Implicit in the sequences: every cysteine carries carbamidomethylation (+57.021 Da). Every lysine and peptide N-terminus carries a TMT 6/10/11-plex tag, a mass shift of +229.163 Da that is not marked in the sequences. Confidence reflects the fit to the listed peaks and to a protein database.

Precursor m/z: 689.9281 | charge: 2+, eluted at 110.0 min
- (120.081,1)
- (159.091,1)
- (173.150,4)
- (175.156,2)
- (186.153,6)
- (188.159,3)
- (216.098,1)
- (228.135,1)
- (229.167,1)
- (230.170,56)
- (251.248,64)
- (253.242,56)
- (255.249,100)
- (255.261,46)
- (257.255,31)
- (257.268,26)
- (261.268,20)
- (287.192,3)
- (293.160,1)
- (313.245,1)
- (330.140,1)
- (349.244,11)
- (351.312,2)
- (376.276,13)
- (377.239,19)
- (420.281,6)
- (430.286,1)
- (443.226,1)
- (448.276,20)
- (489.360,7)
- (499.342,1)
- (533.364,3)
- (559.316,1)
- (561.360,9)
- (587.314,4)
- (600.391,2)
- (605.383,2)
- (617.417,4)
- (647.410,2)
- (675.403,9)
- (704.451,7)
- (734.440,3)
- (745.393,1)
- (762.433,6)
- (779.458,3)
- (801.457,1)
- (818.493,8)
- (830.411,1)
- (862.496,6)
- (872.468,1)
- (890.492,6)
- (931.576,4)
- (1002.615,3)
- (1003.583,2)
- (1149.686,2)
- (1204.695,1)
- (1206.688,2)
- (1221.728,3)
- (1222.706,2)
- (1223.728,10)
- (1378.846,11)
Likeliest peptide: FALNSQLK (high)
Elemental formula: C58[13C]8H109N13[15N]2O16
Monoisotopic mass: 1377.8386 Da
Cleavages seen: 7 of 7
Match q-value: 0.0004
Precursor neutral mass: 1377.842 Da
Residues whose order the peaks leave open: none
Interpreted peaks:
- (120.081,1) (immonium F)
- (159.091,1) (none)
- (173.150,4) (none)
- (175.156,2) (none)
- (186.153,6) (none)
- (188.159,3) (none)
- (216.098,1) (none)
- (228.135,1) (none)
- (229.167,1) (none)
- (230.170,56) (tag ion)
- (251.248,64) (none)
- (253.242,56) (none)
- (255.249,100) (none)
- (255.261,46) (none)
- (257.255,31) (none)
- (257.268,26) (none)
- (261.268,20) (none)
- (287.192,3) (none)
- (293.160,1) (none)
- (313.245,1) (none)
- (330.140,1) (NSQ internal)
- (349.244,11) (a1+)
- (351.312,2) (none)
- (376.276,13) (y1+)
- (377.239,19) (b1+)
- (420.281,6) (a2+)
- (430.286,1) (none)
- (443.226,1) (LNSQ internal)
- (448.276,20) (b2+)
- (489.360,7) (y2+)
- (499.342,1) (none)
- (533.364,3) (a3+)
- (559.316,1) (none)
- (561.360,9) (b3+)
- (587.314,4) (none)
- (600.391,2) (y3-NH3+)
- (605.383,2) (none)
- (617.417,4) (y3+)
- (647.410,2) (a4+)
- (675.403,9) (b4+)
- (704.451,7) (y4+)
- (734.440,3) (a5+)
- (745.393,1) (none)
- (762.433,6) (b5+)
- (779.458,3) (none)
- (801.457,1) (none)
- (818.493,8) (y5+)
- (830.411,1) (none)
- (862.496,6) (a6+)
- (872.468,1) (none)
- (890.492,6) (b6+)
- (931.576,4) (y6+)
- (1002.615,3) (y7+)
- (1003.583,2) (b7+)
- (1149.686,2) (none)
- (1204.695,1) (none)
- (1206.688,2) (none)
- (1221.728,3) (none)
- (1222.706,2) (none)
- (1223.728,10) (none)
- (1378.846,11) (parent+)

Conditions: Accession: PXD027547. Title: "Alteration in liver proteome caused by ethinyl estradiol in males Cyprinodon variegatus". This one is from Cyprinodon variegatus. The digestion used trypsin. Instrument = LTQ Orbitrap Elite.